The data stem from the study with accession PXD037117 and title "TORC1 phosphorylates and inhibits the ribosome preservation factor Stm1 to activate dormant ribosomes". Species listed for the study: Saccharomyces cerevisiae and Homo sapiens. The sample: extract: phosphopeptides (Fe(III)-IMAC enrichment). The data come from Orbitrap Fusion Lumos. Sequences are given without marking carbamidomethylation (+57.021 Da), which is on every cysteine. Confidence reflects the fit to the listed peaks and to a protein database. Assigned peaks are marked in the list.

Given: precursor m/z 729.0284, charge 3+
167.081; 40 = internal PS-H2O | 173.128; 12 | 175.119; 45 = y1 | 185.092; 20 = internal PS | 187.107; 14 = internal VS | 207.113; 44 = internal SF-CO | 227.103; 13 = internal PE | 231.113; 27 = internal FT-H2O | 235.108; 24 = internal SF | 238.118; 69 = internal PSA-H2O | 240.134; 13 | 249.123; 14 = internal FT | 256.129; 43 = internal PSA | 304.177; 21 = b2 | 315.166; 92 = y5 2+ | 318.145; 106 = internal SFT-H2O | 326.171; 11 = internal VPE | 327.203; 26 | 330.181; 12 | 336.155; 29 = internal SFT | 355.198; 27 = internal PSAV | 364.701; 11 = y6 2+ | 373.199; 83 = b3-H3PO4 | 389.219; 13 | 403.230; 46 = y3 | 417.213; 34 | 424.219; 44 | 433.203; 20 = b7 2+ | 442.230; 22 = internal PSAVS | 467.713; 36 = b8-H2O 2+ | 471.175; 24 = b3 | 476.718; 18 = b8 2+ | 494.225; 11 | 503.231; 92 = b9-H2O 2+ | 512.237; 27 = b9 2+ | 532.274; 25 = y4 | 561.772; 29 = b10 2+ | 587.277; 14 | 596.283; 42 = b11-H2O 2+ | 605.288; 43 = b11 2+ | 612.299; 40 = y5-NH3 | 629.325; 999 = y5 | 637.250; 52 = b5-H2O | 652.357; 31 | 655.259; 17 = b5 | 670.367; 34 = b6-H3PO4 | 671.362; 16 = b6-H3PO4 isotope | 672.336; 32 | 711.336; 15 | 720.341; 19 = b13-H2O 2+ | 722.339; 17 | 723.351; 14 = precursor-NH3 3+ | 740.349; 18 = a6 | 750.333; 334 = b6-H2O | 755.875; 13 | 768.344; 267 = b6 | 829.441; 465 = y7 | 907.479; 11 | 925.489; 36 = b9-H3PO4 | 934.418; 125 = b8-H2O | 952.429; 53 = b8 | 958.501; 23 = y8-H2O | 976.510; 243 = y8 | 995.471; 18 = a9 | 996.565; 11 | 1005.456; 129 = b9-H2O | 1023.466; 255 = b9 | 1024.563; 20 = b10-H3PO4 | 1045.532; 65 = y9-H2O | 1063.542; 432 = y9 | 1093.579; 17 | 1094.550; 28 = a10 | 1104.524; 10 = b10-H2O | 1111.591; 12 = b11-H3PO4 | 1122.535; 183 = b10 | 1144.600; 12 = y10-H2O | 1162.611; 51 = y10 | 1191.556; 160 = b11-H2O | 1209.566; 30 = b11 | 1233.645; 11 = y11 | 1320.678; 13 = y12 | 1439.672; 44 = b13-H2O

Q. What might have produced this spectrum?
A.
  RFS[Phospho]PSLPSAVSFTVPEVER [high, 99%]

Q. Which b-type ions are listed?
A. b2, b3, b5, b6, b7, b8, b9, b10 and b11.

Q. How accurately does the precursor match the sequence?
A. The error is +0.8 ppm, given a calculated m/z of 729.0278.